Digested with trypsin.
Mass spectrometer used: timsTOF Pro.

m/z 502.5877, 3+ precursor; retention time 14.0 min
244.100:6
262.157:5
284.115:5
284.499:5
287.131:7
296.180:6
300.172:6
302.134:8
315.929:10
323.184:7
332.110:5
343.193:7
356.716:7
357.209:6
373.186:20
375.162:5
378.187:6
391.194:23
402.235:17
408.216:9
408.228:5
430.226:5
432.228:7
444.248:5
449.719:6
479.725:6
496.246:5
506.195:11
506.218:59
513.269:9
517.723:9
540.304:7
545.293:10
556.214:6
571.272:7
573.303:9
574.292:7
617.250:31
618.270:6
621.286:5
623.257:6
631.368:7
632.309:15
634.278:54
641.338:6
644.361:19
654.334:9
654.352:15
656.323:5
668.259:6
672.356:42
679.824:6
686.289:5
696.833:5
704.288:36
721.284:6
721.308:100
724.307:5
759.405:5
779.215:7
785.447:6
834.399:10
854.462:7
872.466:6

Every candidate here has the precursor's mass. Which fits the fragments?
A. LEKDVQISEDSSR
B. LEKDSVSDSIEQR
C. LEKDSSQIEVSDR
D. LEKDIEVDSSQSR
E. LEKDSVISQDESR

Choice E (LEKDSVISQDESR). Matches among the b and y ions: 2 for A, 5 for B, 2 for C, 3 for D and 10 for E.

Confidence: 99%
Labelled peaks:
721.31,y6
506.22,y4
634.28,y5
672.36,b6
704.29,y6-NH3
617.25,y5-NH3
391.19,y3
373.19,y3-H2O
644.36,a6
632.31,y11++
654.35,b6-H2O
834.40,y7
302.13,int(DSV)
854.46,b8-H2O
785.45,b7
872.47,b8
332.11,int(DES)
430.23,int(KDSV)
696.83,y12++